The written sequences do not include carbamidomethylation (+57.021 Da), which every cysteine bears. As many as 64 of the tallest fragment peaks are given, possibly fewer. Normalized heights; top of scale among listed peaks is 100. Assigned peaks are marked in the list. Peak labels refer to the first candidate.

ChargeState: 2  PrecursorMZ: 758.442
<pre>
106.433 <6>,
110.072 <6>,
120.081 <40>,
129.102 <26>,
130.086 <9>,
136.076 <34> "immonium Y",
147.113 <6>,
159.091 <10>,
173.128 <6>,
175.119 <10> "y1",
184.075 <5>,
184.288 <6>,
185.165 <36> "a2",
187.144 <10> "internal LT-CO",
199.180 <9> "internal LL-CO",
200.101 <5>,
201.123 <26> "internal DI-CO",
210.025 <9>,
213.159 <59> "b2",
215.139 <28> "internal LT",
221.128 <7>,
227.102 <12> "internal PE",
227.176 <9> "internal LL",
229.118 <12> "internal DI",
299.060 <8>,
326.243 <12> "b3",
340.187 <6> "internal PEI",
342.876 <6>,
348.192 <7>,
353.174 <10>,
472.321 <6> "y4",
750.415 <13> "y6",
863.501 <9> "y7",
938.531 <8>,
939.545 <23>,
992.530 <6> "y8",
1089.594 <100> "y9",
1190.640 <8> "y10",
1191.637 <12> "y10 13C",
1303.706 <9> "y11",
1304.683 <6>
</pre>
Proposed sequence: VLLTPEIYDILAR - secure
Mods: none; Formula: C71H118N16O20; Precursor neutral mass: 1514.869 Da; Order taken from the database: V1-L2, Y8-D9, I10-A12

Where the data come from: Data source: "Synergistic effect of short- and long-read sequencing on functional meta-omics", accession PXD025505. Experimental condition: organism: human gut metagenome; material: feces; clinical group: healthy; extract: protein fraction from sequential DNA/RNA/protein extraction, in-gel tryptic digest. The proteins had been digested by trypsin. Measurements were performed with Q Exactive HF as the instrument.